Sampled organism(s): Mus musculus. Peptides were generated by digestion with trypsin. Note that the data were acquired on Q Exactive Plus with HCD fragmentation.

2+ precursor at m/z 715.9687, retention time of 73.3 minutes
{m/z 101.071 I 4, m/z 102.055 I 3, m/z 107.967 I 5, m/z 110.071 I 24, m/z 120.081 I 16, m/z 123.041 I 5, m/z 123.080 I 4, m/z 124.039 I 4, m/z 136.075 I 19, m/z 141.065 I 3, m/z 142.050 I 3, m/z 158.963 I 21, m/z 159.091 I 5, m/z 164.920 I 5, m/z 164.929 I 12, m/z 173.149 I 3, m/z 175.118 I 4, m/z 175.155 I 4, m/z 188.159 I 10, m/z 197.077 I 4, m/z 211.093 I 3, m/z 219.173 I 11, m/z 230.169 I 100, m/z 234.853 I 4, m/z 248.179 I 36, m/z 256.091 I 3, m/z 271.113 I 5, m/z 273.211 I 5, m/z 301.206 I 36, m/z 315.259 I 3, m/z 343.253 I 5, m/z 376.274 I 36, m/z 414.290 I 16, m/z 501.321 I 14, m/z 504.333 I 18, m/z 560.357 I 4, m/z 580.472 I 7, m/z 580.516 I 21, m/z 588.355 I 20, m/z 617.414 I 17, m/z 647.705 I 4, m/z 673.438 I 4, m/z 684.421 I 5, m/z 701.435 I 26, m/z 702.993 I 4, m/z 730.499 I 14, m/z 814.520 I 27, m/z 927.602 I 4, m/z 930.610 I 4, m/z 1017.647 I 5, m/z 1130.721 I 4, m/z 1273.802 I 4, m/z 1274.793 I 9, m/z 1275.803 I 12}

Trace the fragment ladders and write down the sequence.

Taking the precursor at m/z 715.9687 with its charge of 2+, we get a neutral mass of 1429.923 Da.

The y series goes from the C-terminus, and its starting value is water plus a proton (19.018):
y1 376.274: +357.256 = K(+229.16)
y2 504.333: +128.059 = Q
y3 617.414: +113.081 = L/I
y4 730.499: +113.085 = L/I
y6 930.610: +200.111 = tentatively L/I + S, or T + V, order unknown
y7 1017.647: +87.037 = S
y8 1130.721: +113.074 = L/I
End of the y ladder to MH+: 300.21 = A with the terminal +229.16

b ions read from the N-terminal end; the starting point is a proton (1.007):
b1 301.206: +300.199 = A with the terminal +229.16
b2 414.290: +113.084 = L/I
b3 501.321: +87.031 = S
b4 588.355: +87.034 = S
b5 701.435: +113.080 = L/I
b6 814.520: +113.085 = L/I
b7 927.602: +113.082 = L/I
From the end of the b ladder to the whole peptide (MH+, less water): 485.32 = tentatively K(+229.16) + Q, order unknown

Result: [TMT6plex]-ALSSLLLQK[TMT6plex], 1429.927 Da (calculated). The ladders do not distinguish L from I.

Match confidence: very strong
Ions assigned: 230.169 cleaved tag | 301.206 b(1) | 376.274 y(1) | 814.520 b(6) | 701.435 b(5) | 588.355 b(4) | 504.333 y(2) | 617.414 y(3) | 414.290 b(2) | 501.321 b(3) | 730.499 y(4) | 1017.647 y(7) | 273.211 a(1) | 930.610 y(6) | 1130.721 y(8) | 927.602 b(7) | 673.438 a(5) | 101.071 imm. Q | 560.357 a(4)